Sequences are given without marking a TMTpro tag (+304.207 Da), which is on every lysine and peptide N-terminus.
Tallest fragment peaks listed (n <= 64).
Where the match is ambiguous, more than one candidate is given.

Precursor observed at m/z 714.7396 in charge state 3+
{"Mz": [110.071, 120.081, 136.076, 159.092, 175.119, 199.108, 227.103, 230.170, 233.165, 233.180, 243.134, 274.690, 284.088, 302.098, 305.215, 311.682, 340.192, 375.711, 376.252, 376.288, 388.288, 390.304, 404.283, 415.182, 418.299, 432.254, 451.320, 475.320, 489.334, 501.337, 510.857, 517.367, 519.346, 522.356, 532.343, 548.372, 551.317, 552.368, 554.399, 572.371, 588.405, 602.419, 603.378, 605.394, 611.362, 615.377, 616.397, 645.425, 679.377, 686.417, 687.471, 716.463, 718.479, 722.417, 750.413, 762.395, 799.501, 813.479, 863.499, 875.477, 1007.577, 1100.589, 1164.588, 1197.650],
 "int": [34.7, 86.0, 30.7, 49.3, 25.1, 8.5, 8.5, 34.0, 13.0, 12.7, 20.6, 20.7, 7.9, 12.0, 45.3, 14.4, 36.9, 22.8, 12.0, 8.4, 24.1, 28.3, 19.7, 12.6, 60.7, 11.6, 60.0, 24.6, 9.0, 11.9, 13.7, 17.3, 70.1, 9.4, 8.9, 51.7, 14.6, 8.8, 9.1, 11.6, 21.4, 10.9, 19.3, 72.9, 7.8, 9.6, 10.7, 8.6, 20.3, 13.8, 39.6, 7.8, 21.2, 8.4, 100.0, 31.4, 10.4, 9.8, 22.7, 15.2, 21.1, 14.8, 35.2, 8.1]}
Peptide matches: {"VM(ox)AGALEGDIFIGPK": "medium", "VM(ox)AGALEGDLFIGPK": "very low"}
These differ only by I and L, which have the same mass.
Measured neutral mass: 2141.197 Da
Labelled peaks, assuming the first: 120.08 imm F | 274.69 y2++ | 284.09 int EGD-H2O | 302.10 int EGD | 305.22 tag ion | 376.29 a1 | 404.28 b1 | 415.18 int LEGD | 451.32 y1 | 548.37 y2 | 551.32 b2 | 605.39 y3 | 615.38 b4-CH4SO | 679.38 b4 | 686.42 b5-CH4SO | 718.48 y4 | 722.42 a5 | 750.41 b5 | 799.50 b6-CH4SO | 863.50 b6 | 1100.59 b9-CH4SO | 1164.59 b9

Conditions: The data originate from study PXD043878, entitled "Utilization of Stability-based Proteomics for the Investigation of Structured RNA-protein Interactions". The specimen is from Homo sapiens. Proteins were proteolysed with trypsin. Note that the data were acquired on Orbitrap Exploris 480 with HCD fragmentation.